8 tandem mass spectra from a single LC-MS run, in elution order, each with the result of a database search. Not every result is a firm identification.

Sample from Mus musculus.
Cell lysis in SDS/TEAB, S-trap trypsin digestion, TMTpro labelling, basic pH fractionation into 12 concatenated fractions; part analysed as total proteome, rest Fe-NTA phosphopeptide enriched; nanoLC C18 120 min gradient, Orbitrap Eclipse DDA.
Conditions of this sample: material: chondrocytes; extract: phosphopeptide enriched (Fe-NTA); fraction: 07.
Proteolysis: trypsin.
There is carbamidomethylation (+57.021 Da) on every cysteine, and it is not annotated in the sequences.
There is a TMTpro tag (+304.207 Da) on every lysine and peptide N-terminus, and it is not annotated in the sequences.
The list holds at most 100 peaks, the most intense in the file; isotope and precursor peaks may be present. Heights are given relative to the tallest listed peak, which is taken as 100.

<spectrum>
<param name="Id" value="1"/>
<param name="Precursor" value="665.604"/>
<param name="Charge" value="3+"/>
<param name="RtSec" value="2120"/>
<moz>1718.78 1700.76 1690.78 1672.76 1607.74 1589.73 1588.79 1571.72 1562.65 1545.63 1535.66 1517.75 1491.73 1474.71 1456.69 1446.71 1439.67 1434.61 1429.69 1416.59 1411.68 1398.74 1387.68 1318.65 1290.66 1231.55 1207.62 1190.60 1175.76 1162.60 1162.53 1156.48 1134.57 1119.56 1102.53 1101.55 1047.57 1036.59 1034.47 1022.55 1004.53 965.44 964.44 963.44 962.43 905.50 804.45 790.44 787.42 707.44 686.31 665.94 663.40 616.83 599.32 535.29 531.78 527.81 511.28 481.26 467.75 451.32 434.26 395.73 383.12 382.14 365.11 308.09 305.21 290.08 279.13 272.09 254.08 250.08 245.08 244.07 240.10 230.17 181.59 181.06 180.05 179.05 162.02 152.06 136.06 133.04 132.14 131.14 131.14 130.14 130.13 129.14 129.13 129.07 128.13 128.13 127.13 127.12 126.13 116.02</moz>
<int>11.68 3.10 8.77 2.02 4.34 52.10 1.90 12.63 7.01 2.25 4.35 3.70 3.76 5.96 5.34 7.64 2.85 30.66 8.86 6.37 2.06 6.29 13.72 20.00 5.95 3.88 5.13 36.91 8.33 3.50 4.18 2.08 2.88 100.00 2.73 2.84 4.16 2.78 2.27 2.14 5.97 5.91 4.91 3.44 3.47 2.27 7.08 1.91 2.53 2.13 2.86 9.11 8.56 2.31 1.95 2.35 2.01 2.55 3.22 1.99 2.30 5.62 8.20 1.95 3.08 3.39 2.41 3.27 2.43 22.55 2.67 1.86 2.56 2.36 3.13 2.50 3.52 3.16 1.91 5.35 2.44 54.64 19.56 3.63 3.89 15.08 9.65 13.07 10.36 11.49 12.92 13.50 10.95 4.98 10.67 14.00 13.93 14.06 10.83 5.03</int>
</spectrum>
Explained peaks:
y1 +C	179.05
y2 +E	308.09
b1 +E	434.26
b4 +VRD	804.45
b6 +EA	1004.53
b7 +D	1119.56
b8 +A	1190.60
b9 +Q	1318.65
y2-H2O	290.08
b4-NH3	787.42
b7-H2O	1101.55
b7-NH3	1102.53
b10-H3PO4	1387.68
b11-H3PO4	1474.71
b12-H3PO4	1589.73
b13-H3PO4	1718.78
a8	1162.60
a9	1290.66
int(DE)	245.08
imm(C(cam))	133.04
intact tag	305.21
tag reporter	126.13
tag reporter	127.12
tag reporter	127.13
tag reporter	128.13
tag reporter	128.13
tag reporter	129.13
tag reporter	129.14
tag reporter	130.13
tag reporter	130.14
tag reporter	131.14
tag reporter	131.14
tag reporter	132.14
y1 iso1	180.05
Candidate sequences:
#1 EVRDEADAQS[Phospho]SDEC | 0.70
#2 EVRDEADAQSS[Phospho]DEC | 0.30
Localization is not certain.

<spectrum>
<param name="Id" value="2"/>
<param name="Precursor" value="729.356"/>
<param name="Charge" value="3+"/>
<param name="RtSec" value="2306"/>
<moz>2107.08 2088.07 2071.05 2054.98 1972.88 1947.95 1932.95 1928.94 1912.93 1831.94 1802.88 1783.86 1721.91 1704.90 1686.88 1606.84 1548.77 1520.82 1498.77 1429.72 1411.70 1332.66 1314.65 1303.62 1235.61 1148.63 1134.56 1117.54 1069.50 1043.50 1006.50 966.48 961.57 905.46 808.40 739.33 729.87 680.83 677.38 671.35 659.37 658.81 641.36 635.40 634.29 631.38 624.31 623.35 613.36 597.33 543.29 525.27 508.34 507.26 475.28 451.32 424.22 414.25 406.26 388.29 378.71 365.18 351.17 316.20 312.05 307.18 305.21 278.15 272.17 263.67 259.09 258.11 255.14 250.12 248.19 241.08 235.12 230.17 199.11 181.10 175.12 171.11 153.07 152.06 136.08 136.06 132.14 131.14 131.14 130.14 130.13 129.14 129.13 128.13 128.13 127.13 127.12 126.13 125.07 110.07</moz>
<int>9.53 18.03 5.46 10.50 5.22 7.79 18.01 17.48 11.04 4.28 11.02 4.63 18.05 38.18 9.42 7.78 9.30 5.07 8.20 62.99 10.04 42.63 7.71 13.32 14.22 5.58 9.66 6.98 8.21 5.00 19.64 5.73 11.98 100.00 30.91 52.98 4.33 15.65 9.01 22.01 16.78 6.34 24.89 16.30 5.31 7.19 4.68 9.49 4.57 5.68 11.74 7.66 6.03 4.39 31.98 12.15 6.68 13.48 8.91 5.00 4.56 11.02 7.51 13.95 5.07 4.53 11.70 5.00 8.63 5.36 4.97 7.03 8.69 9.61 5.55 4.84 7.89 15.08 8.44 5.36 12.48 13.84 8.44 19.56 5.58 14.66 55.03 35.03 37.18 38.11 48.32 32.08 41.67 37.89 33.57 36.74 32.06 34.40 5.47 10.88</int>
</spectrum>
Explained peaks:
y1 +R	175.12
y2 +P	272.17
y4 +AA	414.25
y5 +E	543.29
y6 +Q	671.35
y7 +H	808.40
y8 +P	905.46
y9 +T	1006.50
y10 +Q	1134.56
y11 +T	1235.61
y12 +P	1332.66
y13 +P	1429.72
b1 +T	406.26
y2-NH3	255.14
y10-NH3	1117.54
y12-H2O	1314.65
y13-H2O	1411.70
b2-H3PO4	475.28
b4-H3PO4	659.37
b4-H2O	739.33
int(PT-CO)	171.11
int(PT-H2O)	181.10
int(PT)	199.11
int(PH)	235.12
int(QE)	258.11
int(PPTQ)	424.22
int(PPTQT)	525.27
int(PHQEAA)	634.29
imm(H)	110.07
intact tag	305.21
tag reporter	126.13
tag reporter	127.12
tag reporter	127.13
tag reporter	128.13
tag reporter	128.13
tag reporter	129.13
tag reporter	129.14
tag reporter	130.13
tag reporter	130.14
tag reporter	131.14
tag reporter	131.14
tag reporter	132.14
Candidate sequences:
#1 TS[Phospho]PSPPTQTPHQEAAPR | 0.95
Bond coverage: 13 of 16

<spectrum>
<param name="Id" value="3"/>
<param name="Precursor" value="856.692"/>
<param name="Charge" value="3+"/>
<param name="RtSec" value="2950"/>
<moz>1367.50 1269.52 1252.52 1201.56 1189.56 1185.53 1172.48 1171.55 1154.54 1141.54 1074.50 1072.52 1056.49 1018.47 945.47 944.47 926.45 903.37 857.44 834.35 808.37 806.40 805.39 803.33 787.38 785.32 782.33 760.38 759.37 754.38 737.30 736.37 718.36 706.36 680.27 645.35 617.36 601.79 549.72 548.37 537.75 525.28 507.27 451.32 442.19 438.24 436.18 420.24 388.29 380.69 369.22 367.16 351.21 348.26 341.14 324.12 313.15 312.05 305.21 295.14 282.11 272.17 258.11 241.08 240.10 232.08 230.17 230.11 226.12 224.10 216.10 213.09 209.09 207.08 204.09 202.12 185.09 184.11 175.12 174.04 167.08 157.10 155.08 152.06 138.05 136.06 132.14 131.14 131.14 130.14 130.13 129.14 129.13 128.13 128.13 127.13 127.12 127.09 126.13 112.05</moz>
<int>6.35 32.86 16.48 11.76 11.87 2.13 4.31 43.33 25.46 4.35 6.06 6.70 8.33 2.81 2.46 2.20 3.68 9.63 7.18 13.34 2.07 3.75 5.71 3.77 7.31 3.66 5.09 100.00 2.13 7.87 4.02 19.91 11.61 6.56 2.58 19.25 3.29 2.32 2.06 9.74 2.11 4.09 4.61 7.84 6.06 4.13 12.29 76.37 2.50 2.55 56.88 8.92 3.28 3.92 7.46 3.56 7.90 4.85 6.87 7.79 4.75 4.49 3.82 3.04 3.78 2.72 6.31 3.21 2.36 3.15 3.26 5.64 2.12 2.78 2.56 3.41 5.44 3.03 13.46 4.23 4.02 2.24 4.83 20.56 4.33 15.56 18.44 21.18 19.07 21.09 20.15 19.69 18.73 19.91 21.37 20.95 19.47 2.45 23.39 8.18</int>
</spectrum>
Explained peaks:
y1 +R	175.12
y2 +P	272.17
y3 +P	369.22
y6 +GSS[Phospho]	680.27
y7 +G	737.30
y8 +P	834.35
y13	1367.50
b1 +D	420.24
b3 +PQ	645.35
b4 +D	760.38
b6 +PS	944.47
b7 +Q	1072.52
b8 +E	1201.56
y3-H2O	351.21
y4-H3PO4	438.24
y5-H3PO4	525.28
y8-H3PO4	736.37
y9-H3PO4	903.37
y12-H3PO4	1172.48
y13-H3PO4	1269.52
b6-H2O	926.45
a3	617.36
int(PG-CO)	127.09
int(PG)	155.08
int(PS-CO)	157.10
int(PS-H2O)	167.08
int(PS)	185.09
int(DP)	213.09
int(SQ)	216.10
int(PQ)	226.12
int(QE-CO)	230.11
int(QE-H2O)	240.10
int(QE)	258.11
int(PSQ-H2O)	295.14
int(PSQ)	313.15
int(PQD)	341.14
int(PGPD)	367.16
int(PSQE)	442.19
intact tag	305.21
tag reporter	126.13
tag reporter	127.12
tag reporter	127.13
tag reporter	128.13
tag reporter	128.13
tag reporter	129.13
tag reporter	129.14
tag reporter	130.13
tag reporter	130.14
tag reporter	131.14
tag reporter	131.14
tag reporter	132.14
b6 iso1	945.47
Candidate sequences:
#1 DPQDPSQEPGPDS[Phospho]PGGSS[Phospho]PPR | 0.98
Bond coverage: 12 of 20
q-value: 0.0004

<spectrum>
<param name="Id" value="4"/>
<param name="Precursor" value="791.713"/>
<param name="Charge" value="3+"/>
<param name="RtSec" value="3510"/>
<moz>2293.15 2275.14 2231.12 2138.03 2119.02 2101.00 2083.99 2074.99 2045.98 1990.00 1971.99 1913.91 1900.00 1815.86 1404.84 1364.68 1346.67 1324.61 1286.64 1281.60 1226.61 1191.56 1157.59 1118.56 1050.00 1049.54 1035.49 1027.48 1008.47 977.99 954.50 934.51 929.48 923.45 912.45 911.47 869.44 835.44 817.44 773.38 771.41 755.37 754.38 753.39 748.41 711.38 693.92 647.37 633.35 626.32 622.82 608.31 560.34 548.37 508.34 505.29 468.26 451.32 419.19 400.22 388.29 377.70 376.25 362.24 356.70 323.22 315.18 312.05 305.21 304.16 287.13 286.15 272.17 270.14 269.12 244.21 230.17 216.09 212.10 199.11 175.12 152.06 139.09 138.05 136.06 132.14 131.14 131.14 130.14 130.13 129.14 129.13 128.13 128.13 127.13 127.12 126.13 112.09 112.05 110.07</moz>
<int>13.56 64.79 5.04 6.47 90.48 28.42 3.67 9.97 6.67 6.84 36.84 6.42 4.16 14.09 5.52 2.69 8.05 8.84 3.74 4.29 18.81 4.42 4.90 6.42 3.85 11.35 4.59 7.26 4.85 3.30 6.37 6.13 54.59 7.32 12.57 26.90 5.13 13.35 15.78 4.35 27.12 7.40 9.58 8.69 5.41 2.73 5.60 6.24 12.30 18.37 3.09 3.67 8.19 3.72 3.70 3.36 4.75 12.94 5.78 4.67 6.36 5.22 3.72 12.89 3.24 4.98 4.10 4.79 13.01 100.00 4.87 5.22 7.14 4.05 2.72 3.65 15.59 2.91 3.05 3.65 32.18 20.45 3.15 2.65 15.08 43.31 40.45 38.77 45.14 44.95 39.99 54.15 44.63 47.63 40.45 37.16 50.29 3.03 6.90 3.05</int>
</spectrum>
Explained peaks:
y1 +R	175.12
y2 +E	304.16
y3 +D	419.19
y6 +PVR	771.41
y8 +GT	929.48
y10 +ID	1157.59
b1 +G	362.24
b3 +PT	560.34
b4 +S	647.37
b5 +T	748.41
b6 +S	835.44
b7 +V	934.51
b8 +D	1049.54
b17++	1035.49
y2-H2O	286.15
y2-NH3	287.13
y6-NH3	754.38
y6-NH3++	377.70
y8-H2O	911.47
y8-NH3	912.45
y9-NH3	1027.48
y11-H3PO4	1226.61
y18-H3PO4	1913.91
b6-H2O	817.44
b9-H3PO4	1118.56
b11-H3PO4	1346.67
b17-H3PO4	1971.99
int(PT)	199.11
int(PVRD)	468.26
imm(R-NH3)	112.09
intact tag	305.21
tag reporter	126.13
tag reporter	127.12
tag reporter	127.13
tag reporter	128.13
tag reporter	128.13
tag reporter	129.13
tag reporter	129.14
tag reporter	130.13
tag reporter	130.14
tag reporter	131.14
tag reporter	131.14
tag reporter	132.14
Candidate sequences:
#1 GPTSTSVDS[Phospho]IDGTPVRDER | 0.99
Bond coverage: 13 of 18
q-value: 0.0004

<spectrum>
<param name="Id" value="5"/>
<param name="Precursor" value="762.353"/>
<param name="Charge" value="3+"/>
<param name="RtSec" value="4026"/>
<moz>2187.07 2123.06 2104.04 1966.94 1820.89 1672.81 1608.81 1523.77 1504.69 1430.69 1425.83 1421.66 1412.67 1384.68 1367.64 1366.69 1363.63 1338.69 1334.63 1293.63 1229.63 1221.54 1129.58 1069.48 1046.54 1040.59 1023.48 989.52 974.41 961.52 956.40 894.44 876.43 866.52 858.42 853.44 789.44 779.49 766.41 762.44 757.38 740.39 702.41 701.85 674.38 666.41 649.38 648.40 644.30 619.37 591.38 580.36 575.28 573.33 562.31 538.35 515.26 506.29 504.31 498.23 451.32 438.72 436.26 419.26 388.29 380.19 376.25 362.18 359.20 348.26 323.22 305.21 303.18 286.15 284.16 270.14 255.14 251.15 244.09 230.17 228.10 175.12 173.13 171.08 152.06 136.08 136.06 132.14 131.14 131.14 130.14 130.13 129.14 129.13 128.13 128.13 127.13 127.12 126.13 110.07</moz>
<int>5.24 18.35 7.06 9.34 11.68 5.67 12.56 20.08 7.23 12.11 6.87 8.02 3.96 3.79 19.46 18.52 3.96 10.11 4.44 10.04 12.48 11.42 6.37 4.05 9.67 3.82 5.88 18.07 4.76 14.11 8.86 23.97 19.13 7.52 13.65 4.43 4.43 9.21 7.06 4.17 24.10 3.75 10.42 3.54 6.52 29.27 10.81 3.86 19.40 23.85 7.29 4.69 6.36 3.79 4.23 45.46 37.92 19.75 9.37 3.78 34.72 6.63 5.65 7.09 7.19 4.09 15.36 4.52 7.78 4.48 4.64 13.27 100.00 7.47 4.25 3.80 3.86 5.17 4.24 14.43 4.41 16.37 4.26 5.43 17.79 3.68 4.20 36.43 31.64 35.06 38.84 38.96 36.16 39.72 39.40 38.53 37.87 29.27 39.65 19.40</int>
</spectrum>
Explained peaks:
y1 +R	175.12
y2 +Q	303.18
y4 +PD	515.26
y5 +E	644.30
y6 +L	757.38
y7 +H	894.44
y8 +E	1023.48
b1 +N	419.26
b2 +S	506.29
b3 +L	619.37
b4 +M[Oxidation]	766.41
b5 +S	853.44
y2-NH3	286.15
y4-NH3	498.23
y7-H2O	876.43
y7-H2O++	438.72
y10-H3PO4	1221.54
y11-H3PO4	1334.63
y12-H3PO4	1421.66
b4-CH4SO	702.41
b5-CH4SO	789.44
b9-H3PO4	1293.63
b10-H3PO4	1430.69
b12-H3PO4	1672.81
a3	591.38
int(EHL-H2O)	362.18
int(EHL)	380.19
imm(H)	110.07
intact tag	305.21
tag reporter	126.13
tag reporter	127.12
tag reporter	127.13
tag reporter	128.13
tag reporter	128.13
tag reporter	129.13
tag reporter	129.14
tag reporter	130.13
tag reporter	130.14
tag reporter	131.14
tag reporter	131.14
tag reporter	132.14
Candidate sequences:
#1 NSLM[Oxidation]SLS[Phospho]EEHLEPDQR | 0.99
Bond coverage: 12 of 15
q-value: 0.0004

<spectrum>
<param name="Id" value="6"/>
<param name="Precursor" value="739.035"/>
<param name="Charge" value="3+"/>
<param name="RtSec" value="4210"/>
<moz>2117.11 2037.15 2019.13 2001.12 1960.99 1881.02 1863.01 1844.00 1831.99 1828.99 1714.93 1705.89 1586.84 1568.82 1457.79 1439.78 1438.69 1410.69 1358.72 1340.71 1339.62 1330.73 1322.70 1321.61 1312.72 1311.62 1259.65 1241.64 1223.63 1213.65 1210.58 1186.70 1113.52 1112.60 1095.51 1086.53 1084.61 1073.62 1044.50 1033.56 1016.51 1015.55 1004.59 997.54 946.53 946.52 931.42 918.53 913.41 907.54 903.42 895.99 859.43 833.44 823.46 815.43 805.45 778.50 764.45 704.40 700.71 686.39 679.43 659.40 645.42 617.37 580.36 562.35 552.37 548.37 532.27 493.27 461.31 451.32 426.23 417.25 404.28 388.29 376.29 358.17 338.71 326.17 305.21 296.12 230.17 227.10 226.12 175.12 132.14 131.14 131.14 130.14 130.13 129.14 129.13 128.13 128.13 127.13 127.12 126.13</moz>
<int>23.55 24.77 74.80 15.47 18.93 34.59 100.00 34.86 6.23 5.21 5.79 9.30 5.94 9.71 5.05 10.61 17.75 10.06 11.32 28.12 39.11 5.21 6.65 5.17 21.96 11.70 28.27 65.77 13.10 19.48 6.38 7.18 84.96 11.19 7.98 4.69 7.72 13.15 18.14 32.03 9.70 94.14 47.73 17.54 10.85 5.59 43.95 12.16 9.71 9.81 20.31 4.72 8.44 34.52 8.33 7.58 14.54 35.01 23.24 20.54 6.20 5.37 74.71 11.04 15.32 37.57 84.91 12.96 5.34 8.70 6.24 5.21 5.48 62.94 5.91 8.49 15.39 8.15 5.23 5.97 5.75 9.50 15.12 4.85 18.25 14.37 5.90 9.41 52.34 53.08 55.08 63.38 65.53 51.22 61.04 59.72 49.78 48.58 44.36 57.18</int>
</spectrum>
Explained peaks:
y1 +K	451.32
y2 +E	580.36
y3 +V	679.43
y4 +V	778.50
y5 +E	907.54
y6 +P	1004.59
b1 +R	461.31
b3++ +SS[Phospho]	358.17
b5 +SE	931.42
b6 +L	1044.50
y2-H2O	562.35
y7-H3PO4	1073.62
y8-H3PO4	1186.70
b3-H3PO4	617.37
b4-H3PO4	704.40
b5-H3PO4	833.44
b5-H2O	913.41
b6-H3PO4	946.53
b7-H3PO4	1113.52
b8-H3PO4	1210.58
b9-H3PO4	1339.62
b10-H3PO4	1438.69
a5	903.42
a6	1016.51
int(PEV)	326.17
intact tag	305.21
tag reporter	126.13
tag reporter	127.12
tag reporter	127.13
tag reporter	128.13
tag reporter	128.13
tag reporter	129.13
tag reporter	129.14
tag reporter	130.13
tag reporter	130.14
tag reporter	131.14
tag reporter	131.14
tag reporter	132.14
Candidate sequences:
#1 RSS[Phospho]SELS[Phospho]PEVVEK | 0.85
#2 RS[Phospho]SSELS[Phospho]PEVVEK | 0.10
Localization is not certain.
Bond coverage: 10 of 12
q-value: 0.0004

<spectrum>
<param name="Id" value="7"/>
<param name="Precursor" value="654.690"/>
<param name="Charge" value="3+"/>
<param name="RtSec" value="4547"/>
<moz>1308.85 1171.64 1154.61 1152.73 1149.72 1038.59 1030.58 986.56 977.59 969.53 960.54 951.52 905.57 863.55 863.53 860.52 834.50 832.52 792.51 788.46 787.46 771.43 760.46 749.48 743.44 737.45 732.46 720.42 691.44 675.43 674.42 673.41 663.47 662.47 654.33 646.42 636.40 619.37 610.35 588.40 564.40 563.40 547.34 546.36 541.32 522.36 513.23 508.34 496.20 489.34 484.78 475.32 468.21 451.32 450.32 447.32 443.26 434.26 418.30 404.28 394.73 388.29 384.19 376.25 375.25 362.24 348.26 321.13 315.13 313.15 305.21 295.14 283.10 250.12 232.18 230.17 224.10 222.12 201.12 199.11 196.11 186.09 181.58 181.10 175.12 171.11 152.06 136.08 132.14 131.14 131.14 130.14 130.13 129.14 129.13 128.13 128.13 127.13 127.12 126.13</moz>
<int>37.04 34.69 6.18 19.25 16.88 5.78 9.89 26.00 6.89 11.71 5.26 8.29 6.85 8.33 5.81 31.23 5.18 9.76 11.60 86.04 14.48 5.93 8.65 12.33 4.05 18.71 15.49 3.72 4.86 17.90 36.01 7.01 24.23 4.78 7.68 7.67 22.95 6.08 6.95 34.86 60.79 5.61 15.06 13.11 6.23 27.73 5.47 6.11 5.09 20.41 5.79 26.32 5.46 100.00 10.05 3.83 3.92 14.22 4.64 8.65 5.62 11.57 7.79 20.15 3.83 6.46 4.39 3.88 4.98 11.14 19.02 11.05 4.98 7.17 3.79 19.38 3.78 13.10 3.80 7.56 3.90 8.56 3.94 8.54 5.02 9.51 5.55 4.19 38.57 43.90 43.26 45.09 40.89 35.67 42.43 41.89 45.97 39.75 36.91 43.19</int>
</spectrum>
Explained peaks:
y1 +K	451.32
y2 +A	522.36
y3 +N	636.40
y4 +T	737.45
y5 +P	834.50
b1 +G	362.24
b2 +L	475.32
b3 +L	588.40
b4 +S	675.43
b5 +G	732.46
b6 +Q	860.52
y3-NH3	619.37
y4-NH3	720.42
b8-H3PO4	1030.58
a2	447.32
a6	832.52
int(PTN-H2O)	295.14
int(PTN)	313.15
int(PTNA)	384.19
intact tag	305.21
tag reporter	126.13
tag reporter	127.12
tag reporter	127.13
tag reporter	128.13
tag reporter	128.13
tag reporter	129.13
tag reporter	129.14
tag reporter	130.13
tag reporter	130.14
tag reporter	131.14
tag reporter	131.14
tag reporter	132.14
Candidate sequences:
#1 GLLSGQTS[Phospho]PTNAK | 0.80
#2 GLLSGQT[Phospho]SPTNAK | 0.15
Localization is not certain.

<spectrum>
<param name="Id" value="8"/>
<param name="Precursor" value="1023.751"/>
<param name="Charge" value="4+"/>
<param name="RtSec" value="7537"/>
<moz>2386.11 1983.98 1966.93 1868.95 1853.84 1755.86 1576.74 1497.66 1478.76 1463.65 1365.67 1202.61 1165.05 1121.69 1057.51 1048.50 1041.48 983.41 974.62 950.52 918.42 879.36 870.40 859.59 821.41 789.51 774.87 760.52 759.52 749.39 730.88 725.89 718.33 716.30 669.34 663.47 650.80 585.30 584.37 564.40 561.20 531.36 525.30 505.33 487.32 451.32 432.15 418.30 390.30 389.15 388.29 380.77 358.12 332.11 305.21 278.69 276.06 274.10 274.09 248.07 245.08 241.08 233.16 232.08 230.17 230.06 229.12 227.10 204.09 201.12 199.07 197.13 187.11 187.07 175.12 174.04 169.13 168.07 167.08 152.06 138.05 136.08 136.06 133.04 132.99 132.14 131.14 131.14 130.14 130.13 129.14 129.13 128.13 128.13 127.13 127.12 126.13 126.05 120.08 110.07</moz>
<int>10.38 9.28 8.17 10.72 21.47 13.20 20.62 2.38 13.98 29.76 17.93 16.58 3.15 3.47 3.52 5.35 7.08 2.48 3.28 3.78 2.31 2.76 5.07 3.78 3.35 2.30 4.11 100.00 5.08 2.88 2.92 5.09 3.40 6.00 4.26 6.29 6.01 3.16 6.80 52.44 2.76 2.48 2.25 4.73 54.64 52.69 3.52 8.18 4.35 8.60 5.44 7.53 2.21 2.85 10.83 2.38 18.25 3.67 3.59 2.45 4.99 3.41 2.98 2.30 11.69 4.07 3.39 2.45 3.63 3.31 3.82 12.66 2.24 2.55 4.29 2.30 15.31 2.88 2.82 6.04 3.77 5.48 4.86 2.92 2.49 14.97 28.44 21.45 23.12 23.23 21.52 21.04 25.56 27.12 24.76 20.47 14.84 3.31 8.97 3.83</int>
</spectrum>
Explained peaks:
y1 +K	451.32
y2 +L	564.40
y3 +V	663.47
y4 +P	760.52
y4++	380.77
y5 +V	859.59
y6 +D	974.62
y7 +F	1121.69
b1 +L	418.30
b2 +S[Phospho]	585.30
b7	1048.50
b9++ +HD	650.80
b10 +Y	1463.65
b11 +I	1576.74
b12++ +Y	870.40
b13 +N	1853.84
b14 +L	1966.93
b15++ +D	1041.48
b2-H3PO4	487.32
b3-H3PO4	584.37
b7-H3PO4	950.52
b9-H3PO4	1202.61
b10-H3PO4	1365.67
b11-H3PO4	1478.76
b12-H3PO4++	821.41
b13-H3PO4	1755.86
b13-H2O++	918.42
b14-H3PO4	1868.95
b15-H3PO4	1983.98
b18-H3PO4++	1165.05
b19-H3PO4	2386.11
a1	390.30
int(VP-CO)	169.13
int(EG)	187.07
int(VP)	197.13
int(LD-CO)	201.12
int(LD)	229.12
int(DE)	245.08
int(CD-CO)	248.07
int(SEG)	274.10
int(CD)	276.06
int(DES)	332.11
int(CDL)	389.15
int(GVCD)	432.15
imm(H)	110.07
imm(F)	120.08
imm(C(cam))	133.04
imm(Y)	136.08
intact tag	305.21
tag reporter	126.13
tag reporter	127.12
tag reporter	127.13
tag reporter	128.13
tag reporter	128.13
tag reporter	129.13
tag reporter	129.14
tag reporter	130.13
tag reporter	130.14
tag reporter	131.14
tag reporter	131.14
tag reporter	132.14
Candidate sequences:
#1 LS[Phospho]PPPGDHDYIYNLDESEGVCDLFDVPVLK | 0.99
Bond coverage: 17 of 29
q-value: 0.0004